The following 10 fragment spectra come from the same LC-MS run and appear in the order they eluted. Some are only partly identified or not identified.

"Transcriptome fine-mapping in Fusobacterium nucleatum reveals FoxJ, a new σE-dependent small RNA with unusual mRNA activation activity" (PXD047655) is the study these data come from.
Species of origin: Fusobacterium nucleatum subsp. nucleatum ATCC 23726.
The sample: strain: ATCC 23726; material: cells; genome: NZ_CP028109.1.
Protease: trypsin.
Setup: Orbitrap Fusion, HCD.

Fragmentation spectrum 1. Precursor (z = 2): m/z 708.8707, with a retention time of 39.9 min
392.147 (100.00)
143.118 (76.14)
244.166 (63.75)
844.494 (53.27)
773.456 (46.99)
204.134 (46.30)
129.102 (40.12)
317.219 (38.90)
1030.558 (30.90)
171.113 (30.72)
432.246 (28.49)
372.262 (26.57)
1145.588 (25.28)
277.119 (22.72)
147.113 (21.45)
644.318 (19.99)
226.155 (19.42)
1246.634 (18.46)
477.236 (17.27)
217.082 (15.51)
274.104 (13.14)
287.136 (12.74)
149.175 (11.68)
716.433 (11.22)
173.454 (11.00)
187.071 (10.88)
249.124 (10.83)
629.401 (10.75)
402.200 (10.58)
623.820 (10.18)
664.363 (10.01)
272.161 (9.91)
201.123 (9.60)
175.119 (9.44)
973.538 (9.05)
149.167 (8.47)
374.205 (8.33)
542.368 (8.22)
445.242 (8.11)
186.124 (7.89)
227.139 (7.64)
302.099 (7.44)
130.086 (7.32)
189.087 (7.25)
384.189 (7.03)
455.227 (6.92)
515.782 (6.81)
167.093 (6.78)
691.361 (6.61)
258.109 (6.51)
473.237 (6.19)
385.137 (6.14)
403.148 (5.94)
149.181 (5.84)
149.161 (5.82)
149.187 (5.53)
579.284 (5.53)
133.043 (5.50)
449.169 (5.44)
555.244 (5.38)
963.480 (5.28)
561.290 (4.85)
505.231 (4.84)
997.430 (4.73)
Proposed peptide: GITN(+0.98)GEAGSSGIKPK (prob. 99%)
Bonds covered: 12 of 14
Fragment assignments: y1 = 147.113 | y2 = 244.166 | y3 = 372.262 | y5 = 542.368 | y6 = 629.401 | y7 = 716.433 | y8 = 773.456 | y9 = 844.494 | y10 = 973.538 | y11 = 1030.558 | y11^2 = 515.782 | y12 = 1145.588 | y13 = 1246.634 | y13^2 = 623.820 | b2 = 171.113 | b3 = 272.161 | y1-H2O = 129.102 | y1-NH3 = 130.086 | y2-H2O = 226.155 | y2-NH3 = 227.139 | b6-H2O = 555.244 | a2 = 143.118 | int GE = 187.071 | int TN(+0.98)-CO = 189.087 | int TN(+0.98) = 217.082 | int GEA = 258.109 | int TN(+0.98)G = 274.104 | int N(+0.98)GE = 302.099 | int TN(+0.98)GE = 403.148

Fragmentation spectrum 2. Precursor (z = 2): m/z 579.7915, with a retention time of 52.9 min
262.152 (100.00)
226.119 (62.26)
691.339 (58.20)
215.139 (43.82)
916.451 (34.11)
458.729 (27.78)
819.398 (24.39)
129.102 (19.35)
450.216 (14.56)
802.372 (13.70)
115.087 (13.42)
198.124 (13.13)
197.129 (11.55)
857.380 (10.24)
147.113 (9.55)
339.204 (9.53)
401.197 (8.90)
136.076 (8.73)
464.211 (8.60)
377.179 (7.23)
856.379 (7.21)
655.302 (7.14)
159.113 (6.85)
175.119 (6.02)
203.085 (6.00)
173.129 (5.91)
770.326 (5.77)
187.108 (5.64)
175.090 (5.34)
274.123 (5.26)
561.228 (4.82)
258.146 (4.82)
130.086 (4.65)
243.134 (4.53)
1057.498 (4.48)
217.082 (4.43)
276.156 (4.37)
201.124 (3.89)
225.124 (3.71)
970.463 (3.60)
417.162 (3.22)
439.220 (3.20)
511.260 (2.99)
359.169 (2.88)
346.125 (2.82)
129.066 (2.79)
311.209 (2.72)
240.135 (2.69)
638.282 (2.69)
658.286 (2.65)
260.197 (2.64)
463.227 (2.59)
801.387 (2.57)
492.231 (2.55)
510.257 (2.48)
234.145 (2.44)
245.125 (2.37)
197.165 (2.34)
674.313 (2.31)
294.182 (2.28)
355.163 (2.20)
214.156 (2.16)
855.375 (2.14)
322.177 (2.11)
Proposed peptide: ELPQINSN(+0.98)SR (prob. 99%)
Bonds covered: 7 of 9
Fragment assignments: y1 = 175.119 | y2 = 262.152 | y3 = 377.179 | y4 = 464.211 | y6 = 691.339 | y7 = 819.398 | y8 = 916.451 | y8^2 = 458.729 | b2 = 243.134 | y2-NH3 = 245.125 | y3-H2O = 359.169 | y5-NH3 = 561.228 | y6-NH3 = 674.313 | y7-H2O = 801.387 | y7-NH3 = 802.372 | y7-H2O^2 = 401.197 | y8-NH3^2 = 450.216 | b2-H2O = 225.124 | b3-H2O = 322.177 | a2 = 215.139 | int PQ-CO = 198.124 | int PQ = 226.119 | int LPQ = 339.204 | int PQINSN(+0.98) = 655.302

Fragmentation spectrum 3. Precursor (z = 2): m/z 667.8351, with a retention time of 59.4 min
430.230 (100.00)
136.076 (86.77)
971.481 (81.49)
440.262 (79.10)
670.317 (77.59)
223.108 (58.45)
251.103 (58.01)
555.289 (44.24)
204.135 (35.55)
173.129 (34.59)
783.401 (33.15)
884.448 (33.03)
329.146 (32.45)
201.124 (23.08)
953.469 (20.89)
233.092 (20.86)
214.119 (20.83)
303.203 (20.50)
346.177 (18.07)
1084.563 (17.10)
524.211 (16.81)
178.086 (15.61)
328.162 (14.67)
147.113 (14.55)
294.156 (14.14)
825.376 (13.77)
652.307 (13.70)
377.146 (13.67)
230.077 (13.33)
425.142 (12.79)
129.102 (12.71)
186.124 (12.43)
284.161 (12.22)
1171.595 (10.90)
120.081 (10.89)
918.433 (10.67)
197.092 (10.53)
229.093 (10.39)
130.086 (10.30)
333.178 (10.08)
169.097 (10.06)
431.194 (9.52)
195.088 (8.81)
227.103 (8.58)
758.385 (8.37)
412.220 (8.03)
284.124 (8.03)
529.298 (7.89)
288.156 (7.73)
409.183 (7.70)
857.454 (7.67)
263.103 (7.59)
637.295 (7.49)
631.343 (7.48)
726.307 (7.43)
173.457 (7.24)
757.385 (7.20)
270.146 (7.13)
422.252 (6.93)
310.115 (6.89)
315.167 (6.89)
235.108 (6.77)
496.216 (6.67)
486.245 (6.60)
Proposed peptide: YSISTLN(+0.98)DHGVK (prob. 98%)
Bonds covered: 10 of 11
Fragment assignments: y1 = 147.113 | y3 = 303.203 | y4 = 440.262 | y5 = 555.289 | y6 = 670.317 | y7 = 783.401 | y8 = 884.448 | y9 = 971.481 | y9^2 = 486.245 | y10 = 1084.563 | y11 = 1171.595 | b2 = 251.103 | y1-H2O = 129.102 | y1-NH3 = 130.086 | y4-H2O = 422.252 | y6-H2O = 652.307 | y9-H2O = 953.469 | b2-H2O = 233.092 | b3-H2O = 346.177 | a2 = 223.108 | int SI-CO = 173.129 | int HG = 195.088 | int SI = 201.124 | int SIS-H2O = 270.146 | int SIS = 288.156 | int HGV = 294.156 | int DHG = 310.115 | int DHGV = 409.183 | int N(+0.98)DHG = 425.142 | Y immonium = 136.076

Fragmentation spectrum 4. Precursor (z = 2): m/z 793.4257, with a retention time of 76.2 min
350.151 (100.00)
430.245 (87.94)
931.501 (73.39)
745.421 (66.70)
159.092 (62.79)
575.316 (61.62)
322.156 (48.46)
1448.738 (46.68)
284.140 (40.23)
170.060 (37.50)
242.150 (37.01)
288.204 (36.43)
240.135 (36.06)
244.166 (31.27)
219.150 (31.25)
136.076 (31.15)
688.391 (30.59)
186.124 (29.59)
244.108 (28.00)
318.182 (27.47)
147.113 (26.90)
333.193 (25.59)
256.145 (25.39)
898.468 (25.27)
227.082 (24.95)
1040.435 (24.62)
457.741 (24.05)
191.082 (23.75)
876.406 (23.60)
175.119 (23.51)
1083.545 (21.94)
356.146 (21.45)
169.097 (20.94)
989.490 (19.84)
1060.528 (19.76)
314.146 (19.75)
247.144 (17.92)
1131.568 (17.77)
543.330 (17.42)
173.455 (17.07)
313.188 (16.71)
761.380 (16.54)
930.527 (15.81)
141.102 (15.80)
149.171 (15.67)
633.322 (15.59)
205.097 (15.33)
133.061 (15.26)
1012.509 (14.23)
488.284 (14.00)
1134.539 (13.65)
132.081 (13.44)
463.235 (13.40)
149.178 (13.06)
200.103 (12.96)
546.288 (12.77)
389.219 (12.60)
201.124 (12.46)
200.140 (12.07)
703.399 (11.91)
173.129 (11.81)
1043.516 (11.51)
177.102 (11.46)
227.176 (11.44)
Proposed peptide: VFAK(+57.02)ANPEELPWK (prob. 90%)
Bonds covered: 10 of 12
Fragment assignments: y1 = 147.113 | y2 = 333.193 | y3 = 430.245 | y4 = 543.330 | y7 = 898.468 | y8 = 1012.509 | y9 = 1083.545 | b2 = 247.144 | b3 = 318.182 | b8^2 = 457.741 | b9 = 1043.516 | a2 = 219.150 | int PEE = 356.146 | W immonium = 159.092

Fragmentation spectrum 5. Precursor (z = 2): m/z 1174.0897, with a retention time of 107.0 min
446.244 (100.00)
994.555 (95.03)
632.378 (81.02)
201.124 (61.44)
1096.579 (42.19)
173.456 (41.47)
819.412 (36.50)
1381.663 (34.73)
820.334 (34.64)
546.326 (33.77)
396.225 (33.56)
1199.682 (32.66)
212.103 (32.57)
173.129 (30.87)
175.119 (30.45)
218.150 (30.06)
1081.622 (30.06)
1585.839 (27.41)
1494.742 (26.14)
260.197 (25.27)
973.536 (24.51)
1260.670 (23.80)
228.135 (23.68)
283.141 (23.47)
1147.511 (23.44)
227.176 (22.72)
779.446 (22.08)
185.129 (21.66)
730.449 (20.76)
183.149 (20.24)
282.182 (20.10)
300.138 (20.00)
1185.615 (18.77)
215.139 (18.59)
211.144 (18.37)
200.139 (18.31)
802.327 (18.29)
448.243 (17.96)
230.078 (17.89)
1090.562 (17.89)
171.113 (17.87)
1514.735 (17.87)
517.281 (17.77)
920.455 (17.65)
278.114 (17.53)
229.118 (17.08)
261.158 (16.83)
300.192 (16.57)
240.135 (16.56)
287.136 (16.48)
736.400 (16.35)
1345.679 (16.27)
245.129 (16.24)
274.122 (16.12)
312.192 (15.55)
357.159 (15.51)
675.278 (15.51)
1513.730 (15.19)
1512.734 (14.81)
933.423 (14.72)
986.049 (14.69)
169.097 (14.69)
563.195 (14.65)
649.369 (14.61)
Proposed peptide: ASSDSDKEIVDPMQIAISQAIK at M+1 (prob. 55%); else ASSDSDKEIVDPMQ(+0.98)IAISQAIK (prob. 5%)
Either deamidation, or the instrument picked a heavier isotope.
Fragment assignments, taking the likeliest candidate: y2 = 260.197 | y5 = 546.326 | y7 = 730.449 | y11 = 1199.682 | b6 = 563.195 | b8 = 820.334 | b9 = 933.423 | b11 = 1147.511 | b8-H2O = 802.327

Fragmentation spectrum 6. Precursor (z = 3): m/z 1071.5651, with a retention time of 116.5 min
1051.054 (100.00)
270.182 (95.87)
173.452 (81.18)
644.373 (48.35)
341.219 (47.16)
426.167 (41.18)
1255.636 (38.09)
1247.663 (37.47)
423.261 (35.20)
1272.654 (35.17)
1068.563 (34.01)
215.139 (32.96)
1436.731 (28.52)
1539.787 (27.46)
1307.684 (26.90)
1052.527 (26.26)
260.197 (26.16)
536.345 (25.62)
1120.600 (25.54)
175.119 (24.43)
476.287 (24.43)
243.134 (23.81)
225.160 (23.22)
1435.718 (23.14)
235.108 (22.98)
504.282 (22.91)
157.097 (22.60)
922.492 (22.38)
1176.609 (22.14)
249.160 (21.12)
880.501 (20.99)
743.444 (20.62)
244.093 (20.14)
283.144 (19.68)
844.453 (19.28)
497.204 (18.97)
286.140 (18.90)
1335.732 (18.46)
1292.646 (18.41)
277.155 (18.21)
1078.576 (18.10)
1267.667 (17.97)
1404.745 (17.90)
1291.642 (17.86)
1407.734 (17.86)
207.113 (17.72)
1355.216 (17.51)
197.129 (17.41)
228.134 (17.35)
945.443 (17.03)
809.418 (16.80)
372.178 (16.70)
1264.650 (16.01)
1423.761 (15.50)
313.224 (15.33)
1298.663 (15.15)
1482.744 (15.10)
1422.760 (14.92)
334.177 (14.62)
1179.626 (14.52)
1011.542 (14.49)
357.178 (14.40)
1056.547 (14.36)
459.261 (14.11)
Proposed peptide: GVLAYLENSKFISHLGNLGATQNTM(+15.99)LYLK at M+1 (prob. 70%); else GVLAYLEN(+0.98)SKFISHLGNLGATQNTM(+15.99)LYLK (prob. 10%)
Either deamidation, or the instrument picked a heavier isotope.
Fragment assignments, taking the likeliest candidate: y2 = 260.197 | y3 = 423.261 | y4 = 536.345 | y11 = 1255.636 | y14 = 1539.787 | b2 = 157.097 | b3 = 270.182 | b4 = 341.219 | b5 = 504.282 | b12 = 1335.732 | b13 = 1422.760 | b17^2 = 922.492 | b13-H2O = 1404.745 | a4 = 313.224 | a5 = 476.287 | int LEN = 357.178 | b13 13C = 1423.761

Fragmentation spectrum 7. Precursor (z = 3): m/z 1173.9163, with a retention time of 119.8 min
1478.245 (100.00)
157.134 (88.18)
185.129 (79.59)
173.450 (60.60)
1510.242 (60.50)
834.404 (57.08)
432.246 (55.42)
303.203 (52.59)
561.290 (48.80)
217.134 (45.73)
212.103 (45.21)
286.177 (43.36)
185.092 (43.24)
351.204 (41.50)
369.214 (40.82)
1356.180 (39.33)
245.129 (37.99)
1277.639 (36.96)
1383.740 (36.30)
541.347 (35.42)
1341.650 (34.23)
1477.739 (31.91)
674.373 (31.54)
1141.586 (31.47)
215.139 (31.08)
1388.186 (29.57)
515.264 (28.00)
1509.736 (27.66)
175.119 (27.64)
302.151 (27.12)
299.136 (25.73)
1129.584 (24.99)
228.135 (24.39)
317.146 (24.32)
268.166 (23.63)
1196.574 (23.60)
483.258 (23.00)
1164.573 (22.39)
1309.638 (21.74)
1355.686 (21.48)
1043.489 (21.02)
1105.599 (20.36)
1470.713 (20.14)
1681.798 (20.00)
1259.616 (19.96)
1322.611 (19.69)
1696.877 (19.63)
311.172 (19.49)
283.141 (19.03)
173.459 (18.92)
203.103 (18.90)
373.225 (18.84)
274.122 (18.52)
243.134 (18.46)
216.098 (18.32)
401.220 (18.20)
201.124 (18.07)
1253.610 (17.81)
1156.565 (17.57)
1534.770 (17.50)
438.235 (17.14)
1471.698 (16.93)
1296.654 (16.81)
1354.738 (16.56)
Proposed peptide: AITTNPFGVNLMLLRPDVEDQM(+15.99)NVC(+57.02)IEEGVK at M+1 (prob. 40%); else AITTNPFGVN(+0.98)LMLLRPDVEDQM(+15.99)NVC(+57.02)IEEGVK (prob. 20%)
Fragment assignments, taking the likeliest candidate: y3 = 303.203 | y4 = 432.246 | y5 = 561.290 | y6 = 674.373 | y7 = 834.404 | y11 = 1322.611 | y22^2 = 1309.638 | y26^2 = 1509.736 | b2 = 185.129 | b3 = 286.177 | y22-CH4SO^2 = 1277.639 | y26-CH4SO^2 = 1477.739 | b3-H2O = 268.166 | b4-H2O = 369.214 | b5-H2O = 483.258 | a2 = 157.134 | int TTN-H2O = 299.136 | int PFG = 302.151 | int TTN = 317.146 | int PFGV = 401.220 | int PFGVN = 515.264 | y26-CH4SO^2 13C = 1478.245 | y26^2 13C = 1510.242

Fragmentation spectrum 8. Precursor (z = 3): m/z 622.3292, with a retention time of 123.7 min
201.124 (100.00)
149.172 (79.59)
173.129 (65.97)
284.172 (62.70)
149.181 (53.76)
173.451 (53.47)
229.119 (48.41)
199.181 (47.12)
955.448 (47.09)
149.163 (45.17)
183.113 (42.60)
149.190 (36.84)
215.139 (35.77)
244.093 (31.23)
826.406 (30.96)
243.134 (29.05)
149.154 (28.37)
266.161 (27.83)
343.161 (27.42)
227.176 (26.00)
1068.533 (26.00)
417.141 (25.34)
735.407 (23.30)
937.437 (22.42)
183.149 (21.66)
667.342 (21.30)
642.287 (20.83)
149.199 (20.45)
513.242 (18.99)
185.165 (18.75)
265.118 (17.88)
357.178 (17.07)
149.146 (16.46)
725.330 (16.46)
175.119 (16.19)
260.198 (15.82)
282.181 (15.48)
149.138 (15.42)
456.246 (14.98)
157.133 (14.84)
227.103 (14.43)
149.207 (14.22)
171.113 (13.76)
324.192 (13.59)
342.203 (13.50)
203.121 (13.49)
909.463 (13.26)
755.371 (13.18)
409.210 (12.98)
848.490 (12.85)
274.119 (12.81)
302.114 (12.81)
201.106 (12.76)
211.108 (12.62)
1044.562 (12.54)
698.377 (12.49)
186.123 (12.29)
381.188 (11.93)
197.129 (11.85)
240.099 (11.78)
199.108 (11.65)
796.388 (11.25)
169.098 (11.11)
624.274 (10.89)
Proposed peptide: EVLIENVIEAIEN(+0.98)NHK (prob. 60%); else EVLIENVIEAIENN(+0.98)HK (prob. 40%)
The fragments leave the site open.
Fragment assignments, taking the likeliest candidate: y2 = 284.172 | y4 = 513.242 | y5 = 642.287 | y6 = 755.371 | y7 = 826.406 | y8 = 955.448 | y9 = 1068.533 | b2 = 229.119 | b3 = 342.203 | b6 = 698.377 | y2-H2O = 266.161 | y3-NH3 = 381.188 | y5-H2O = 624.274 | y8-H2O = 937.437 | b2-H2O = 211.108 | b3-H2O = 324.192 | a2 = 201.124 | int ENV = 343.161 | int IEN = 357.178 | int IENV = 456.246

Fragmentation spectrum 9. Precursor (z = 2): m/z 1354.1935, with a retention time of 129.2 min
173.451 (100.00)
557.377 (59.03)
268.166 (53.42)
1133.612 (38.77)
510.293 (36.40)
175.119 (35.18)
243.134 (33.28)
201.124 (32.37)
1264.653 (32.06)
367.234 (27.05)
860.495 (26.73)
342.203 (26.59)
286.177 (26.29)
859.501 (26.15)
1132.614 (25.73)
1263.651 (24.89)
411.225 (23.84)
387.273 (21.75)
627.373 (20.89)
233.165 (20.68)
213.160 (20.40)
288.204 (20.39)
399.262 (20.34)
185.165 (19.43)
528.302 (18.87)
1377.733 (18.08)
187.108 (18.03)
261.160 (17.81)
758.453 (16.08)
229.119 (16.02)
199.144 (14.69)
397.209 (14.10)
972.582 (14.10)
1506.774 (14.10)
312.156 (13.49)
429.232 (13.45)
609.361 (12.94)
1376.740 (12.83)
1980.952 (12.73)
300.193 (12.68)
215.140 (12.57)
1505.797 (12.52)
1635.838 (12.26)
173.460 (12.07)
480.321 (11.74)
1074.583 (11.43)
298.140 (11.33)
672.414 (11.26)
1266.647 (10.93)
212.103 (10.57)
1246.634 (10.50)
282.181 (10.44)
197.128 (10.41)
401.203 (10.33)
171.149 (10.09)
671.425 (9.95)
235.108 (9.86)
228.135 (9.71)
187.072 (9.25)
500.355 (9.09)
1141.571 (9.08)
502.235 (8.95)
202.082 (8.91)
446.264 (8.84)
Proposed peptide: VVSVLEVTEDEELMC(+57.02)ITSNGIVIR at M+2 (prob. 99%)
Bonds covered: 16 of 23
Fragment assignments: y1 = 175.119 | y2 = 288.204 | y3 = 387.273 | y4 = 500.355 | y5 = 557.377 | y6 = 671.425 | y7 = 758.453 | y8 = 859.501 | y9 = 972.582 | y10 = 1132.614 | y11 = 1263.651 | y12 = 1376.740 | y13 = 1505.797 | b2 = 199.144 | b3 = 286.177 | b6 = 627.373 | y11-NH3 = 1246.634 | b3-H2O = 268.166 | b4-H2O = 367.234 | b5-H2O = 480.321 | b6-H2O = 609.361 | a2 = 171.149 | int SVL-H2O = 282.181 | int SVL = 300.193 | int VLE = 342.203 | int VSVL = 399.262 | int SVLE = 429.232 | y10 13C = 1133.612 | y11 13C = 1264.653 | y12 13C = 1377.733

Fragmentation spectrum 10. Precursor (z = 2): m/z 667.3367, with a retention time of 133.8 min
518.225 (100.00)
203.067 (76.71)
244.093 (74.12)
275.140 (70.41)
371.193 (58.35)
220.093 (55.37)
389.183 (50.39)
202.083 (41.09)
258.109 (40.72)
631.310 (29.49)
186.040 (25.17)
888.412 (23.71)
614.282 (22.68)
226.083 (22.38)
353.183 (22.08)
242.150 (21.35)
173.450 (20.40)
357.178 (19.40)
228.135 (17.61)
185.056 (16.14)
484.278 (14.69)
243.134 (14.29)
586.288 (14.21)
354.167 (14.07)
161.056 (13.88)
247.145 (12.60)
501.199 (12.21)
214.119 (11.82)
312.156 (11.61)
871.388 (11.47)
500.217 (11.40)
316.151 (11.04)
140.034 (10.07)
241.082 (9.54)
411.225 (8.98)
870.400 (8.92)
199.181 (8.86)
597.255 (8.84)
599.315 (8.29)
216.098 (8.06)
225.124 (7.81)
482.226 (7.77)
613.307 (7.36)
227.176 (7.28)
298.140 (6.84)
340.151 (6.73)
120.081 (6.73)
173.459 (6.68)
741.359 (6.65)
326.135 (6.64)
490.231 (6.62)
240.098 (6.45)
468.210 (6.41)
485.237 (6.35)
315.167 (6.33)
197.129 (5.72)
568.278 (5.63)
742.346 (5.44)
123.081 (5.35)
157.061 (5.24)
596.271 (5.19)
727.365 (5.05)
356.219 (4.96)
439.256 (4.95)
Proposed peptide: unknown